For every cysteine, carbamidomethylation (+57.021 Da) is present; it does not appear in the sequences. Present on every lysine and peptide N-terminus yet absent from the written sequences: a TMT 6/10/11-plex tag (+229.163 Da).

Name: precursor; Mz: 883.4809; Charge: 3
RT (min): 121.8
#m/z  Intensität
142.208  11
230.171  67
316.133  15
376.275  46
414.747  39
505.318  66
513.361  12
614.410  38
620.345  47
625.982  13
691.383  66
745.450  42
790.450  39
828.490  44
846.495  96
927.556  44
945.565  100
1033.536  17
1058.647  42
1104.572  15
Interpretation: LGITMTVLMGANLANEVADEK - confident
Precursor mass error: -4.6 ppm
Intensity explained: 91%
Taxon: Danio rerio
Residues whose order the peaks leave open: L1-I3, M9-L13, N15-E16
Marked peaks: 230.171 tag ion | 376.275 y1 | 505.318 y2 | 513.361 b3 | 614.410 b4 | 620.345 y3 | 691.383 y4 | 745.450 b5 | 790.450 y5 | 828.490 b6-H2O | 846.495 b6 | 927.556 b7-H2O | 945.565 b7 | 1033.536 y7 | 1058.647 b8 | 1104.572 y8

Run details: Sample origin: Danio rerio. Conditions of this sample: material: liver; time: 21 days exposure. The digestion used trypsin. The spectra were recorded on Q Exactive.